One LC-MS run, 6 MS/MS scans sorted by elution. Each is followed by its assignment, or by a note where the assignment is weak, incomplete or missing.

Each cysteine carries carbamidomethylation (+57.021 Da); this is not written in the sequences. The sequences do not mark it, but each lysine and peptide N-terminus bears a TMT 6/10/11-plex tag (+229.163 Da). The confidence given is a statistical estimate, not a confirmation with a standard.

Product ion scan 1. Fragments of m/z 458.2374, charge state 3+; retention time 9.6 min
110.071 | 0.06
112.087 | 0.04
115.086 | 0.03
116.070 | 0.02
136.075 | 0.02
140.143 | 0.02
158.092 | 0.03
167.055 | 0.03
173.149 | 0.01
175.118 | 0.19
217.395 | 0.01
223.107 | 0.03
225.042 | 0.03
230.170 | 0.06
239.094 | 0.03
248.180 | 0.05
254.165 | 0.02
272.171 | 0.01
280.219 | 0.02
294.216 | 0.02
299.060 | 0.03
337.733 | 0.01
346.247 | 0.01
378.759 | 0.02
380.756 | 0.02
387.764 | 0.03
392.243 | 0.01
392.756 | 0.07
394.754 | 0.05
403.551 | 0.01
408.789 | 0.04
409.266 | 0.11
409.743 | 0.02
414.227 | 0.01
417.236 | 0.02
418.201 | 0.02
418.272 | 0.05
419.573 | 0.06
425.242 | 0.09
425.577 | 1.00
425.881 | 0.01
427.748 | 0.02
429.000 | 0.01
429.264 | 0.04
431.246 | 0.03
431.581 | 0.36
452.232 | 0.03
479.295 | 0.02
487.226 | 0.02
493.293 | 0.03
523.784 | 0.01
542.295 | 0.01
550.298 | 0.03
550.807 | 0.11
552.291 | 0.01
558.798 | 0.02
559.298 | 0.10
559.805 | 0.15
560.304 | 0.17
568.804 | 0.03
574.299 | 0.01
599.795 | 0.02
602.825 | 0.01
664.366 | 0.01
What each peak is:
- 175.118: y1 +R
- 418.201: y3 +QD
- 294.216: b1++ +K
- 337.733: b2++ +S
- 394.754: b3++ +N
- 599.795: b6++ +S(+79.97)QD
- 158.092: y1-NH3
- 487.226: y4-H3PO4
- 429.264: b4-H3PO4++
- 493.293: b5-H3PO4++
- 550.807: b6-H3PO4++
- 425.577: prec-H3PO4+++
- 452.232: prec-H2O+++
- 112.087: imm R-NH3
- 230.170: intact tag
Sequences that fit:
1) KSNS(+79.97)QDR: moderate

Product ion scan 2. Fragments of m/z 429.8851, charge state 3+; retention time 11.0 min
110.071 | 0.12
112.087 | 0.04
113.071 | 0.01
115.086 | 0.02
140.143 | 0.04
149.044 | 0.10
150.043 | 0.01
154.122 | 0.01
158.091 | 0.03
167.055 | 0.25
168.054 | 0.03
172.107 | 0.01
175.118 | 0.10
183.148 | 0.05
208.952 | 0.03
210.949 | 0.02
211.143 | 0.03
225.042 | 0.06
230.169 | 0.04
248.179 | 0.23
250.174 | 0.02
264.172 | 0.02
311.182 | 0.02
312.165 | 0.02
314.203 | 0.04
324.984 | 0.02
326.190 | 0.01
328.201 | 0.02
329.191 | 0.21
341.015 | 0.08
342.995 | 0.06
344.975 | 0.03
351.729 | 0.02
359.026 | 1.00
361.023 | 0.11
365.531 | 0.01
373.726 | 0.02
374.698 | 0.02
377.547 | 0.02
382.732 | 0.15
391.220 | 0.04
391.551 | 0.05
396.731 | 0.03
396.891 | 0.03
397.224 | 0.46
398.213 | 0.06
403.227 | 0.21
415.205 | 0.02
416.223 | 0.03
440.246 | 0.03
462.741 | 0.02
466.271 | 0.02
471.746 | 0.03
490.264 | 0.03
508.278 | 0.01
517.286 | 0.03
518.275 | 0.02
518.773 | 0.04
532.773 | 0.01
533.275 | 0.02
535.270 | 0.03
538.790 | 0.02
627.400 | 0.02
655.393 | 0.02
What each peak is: -
Sequences that fit: unassigned

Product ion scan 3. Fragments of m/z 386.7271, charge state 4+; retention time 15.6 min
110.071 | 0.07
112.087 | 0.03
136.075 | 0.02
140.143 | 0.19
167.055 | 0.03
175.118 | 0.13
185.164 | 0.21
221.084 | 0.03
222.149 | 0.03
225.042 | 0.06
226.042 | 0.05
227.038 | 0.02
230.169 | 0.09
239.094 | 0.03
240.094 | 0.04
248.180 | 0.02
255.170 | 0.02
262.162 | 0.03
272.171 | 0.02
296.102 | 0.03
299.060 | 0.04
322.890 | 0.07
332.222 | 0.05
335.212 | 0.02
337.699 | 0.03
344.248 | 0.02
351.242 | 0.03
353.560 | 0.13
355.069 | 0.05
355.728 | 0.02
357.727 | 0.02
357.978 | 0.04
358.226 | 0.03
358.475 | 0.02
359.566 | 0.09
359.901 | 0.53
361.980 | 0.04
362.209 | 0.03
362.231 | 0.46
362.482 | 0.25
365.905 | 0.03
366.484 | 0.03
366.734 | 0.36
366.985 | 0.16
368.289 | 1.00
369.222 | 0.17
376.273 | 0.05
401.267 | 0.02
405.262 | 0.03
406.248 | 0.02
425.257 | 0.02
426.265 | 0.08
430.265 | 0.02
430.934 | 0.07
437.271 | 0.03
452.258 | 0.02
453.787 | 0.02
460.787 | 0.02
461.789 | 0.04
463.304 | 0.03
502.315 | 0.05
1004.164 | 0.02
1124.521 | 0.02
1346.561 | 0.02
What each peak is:
- 175.118: y1 +R
- 272.171: y2 +P
- 369.222: y3 +P
- 222.149: b2++ +GR
- 332.222: b5+++ +PPK
- 452.258: y4-H3PO4
- 405.262: y5-H3PO4++
- 453.787: y6-H3PO4++
- 502.315: y7-H3PO4++
- 426.265: b2-NH3
- 262.162: b3-NH3++
- 362.231: prec-H3PO4++++
- 112.087: imm R-NH3
- 230.169: intact tag
- 362.482: prec-H3PO4++++ iso1
Sequences that fit:
1) GRPPKT(+79.97)PPR: strong
Order not fixed by the main ion series: G1-R2, P3-K5

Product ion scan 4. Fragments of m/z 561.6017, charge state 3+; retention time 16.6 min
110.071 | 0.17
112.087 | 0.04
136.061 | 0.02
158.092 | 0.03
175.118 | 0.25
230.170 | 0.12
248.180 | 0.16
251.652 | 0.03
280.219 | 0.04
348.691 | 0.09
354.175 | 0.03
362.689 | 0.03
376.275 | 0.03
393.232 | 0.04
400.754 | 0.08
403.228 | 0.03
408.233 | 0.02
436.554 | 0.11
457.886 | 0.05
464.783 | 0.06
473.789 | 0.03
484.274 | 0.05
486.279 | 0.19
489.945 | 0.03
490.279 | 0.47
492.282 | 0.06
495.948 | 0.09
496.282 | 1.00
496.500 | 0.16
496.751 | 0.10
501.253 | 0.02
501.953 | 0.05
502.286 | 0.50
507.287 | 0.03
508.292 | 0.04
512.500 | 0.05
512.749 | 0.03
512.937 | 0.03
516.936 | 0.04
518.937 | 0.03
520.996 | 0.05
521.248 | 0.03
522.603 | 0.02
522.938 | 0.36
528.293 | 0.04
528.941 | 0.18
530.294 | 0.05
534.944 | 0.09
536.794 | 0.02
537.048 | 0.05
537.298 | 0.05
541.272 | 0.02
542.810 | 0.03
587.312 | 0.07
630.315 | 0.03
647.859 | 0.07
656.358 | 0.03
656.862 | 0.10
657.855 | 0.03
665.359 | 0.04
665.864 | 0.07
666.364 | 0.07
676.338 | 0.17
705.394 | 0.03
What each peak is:
- 175.118: y1 +R
- 403.228: y3 +LD
- 158.092: y1-NH3
- 400.754: b4-H3PO4++
- 464.783: b5-H3PO4++
- 508.292: b6-H3PO4++
- 528.941: prec-H3PO4+++
- 112.087: imm R-NH3
- 230.170: intact tag
Sequences that fit:
1) KSGS(+79.97)QSS(+79.97)LDR: very weak
2) KS(+79.97)GSQSS(+79.97)LDR: very weak
3) KSGS(+79.97)QS(+79.97)SLDR: very weak
Too few site-determining ions to place the modification firmly.

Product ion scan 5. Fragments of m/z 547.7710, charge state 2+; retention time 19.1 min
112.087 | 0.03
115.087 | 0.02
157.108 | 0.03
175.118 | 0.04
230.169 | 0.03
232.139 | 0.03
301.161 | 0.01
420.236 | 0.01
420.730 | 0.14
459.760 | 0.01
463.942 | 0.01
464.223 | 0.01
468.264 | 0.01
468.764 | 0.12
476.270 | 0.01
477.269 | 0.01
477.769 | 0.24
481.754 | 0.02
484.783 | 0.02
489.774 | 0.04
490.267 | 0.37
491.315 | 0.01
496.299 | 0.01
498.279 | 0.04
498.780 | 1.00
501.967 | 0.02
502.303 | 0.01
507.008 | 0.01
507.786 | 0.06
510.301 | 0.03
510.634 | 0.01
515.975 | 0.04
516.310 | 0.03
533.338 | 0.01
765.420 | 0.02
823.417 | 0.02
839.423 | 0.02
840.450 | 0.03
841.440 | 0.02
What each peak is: -
Sequences that fit: unassigned

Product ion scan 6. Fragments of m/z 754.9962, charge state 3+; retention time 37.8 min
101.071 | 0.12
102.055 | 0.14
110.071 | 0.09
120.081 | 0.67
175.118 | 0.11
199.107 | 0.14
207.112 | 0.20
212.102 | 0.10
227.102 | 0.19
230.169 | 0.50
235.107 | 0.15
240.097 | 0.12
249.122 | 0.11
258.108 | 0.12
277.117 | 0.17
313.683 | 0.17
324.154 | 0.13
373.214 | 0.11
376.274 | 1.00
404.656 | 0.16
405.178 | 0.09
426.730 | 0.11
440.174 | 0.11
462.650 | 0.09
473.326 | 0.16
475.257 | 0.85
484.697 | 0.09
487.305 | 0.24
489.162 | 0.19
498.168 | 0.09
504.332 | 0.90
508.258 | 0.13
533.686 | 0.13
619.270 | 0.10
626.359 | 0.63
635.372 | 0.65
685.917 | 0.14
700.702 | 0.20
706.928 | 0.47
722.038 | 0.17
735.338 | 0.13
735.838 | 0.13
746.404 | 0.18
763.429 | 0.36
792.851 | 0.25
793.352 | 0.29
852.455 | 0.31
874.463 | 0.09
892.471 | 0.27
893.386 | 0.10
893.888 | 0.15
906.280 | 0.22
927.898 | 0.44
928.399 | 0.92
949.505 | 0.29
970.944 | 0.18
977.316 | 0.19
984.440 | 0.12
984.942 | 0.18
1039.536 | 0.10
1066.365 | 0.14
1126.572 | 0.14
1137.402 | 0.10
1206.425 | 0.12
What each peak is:
- 376.274: y1 +K
- 504.332: y2 +Q
- 635.372: y3 +M
- 763.429: y4 +Q
- 892.471: y5 +E
- 1039.536: y6 +F
- 1126.572: y7 +S
- 1066.365: b8
- 1137.402: b9 +A
- 487.305: y2-NH3
- 746.404: y4-NH3
- 874.463: y5-H2O
- 906.280: b6-H2O
- 977.316: b7-H2O
- 1206.425: b10-H2O
- 405.178: FEQ internal
- 101.071: imm Q
- 102.055: imm E
- 120.081: imm F
- 230.169: intact tag
Sequences that fit:
1) DTS(+79.97)S(+79.97)GSAAASFEQMQK: weak
2) DT(+79.97)SS(+79.97)GSAAASFEQMQK: very weak
3) DT(+79.97)S(+79.97)SGSAAASFEQMQK: very weak
Too few site-determining ions to place the modification firmly.

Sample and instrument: The origin of the sample is Danio rerio. The study asks how loss of the fatty acid elongase elovl6 rewires lipid and glucose metabolism in zebrafish liver. Livers of wild-type and elovl6 knockout fish (three fish pooled per sample, three samples per genotype) were analysed by transcriptomics, TMT proteomics and TMT phosphoproteomics. These runs are high-pH fractions of one TMT-labelled, phosphopeptide-enriched pool holding both genotypes. Conditions of this sample: material: liver; extract: IMAC phosphopeptide enrichment; tmt mix: wild type and elovl6 knockout livers. Protease: trypsin. Acquisition details: instrument Q Exactive Plus, fragmentation HCD.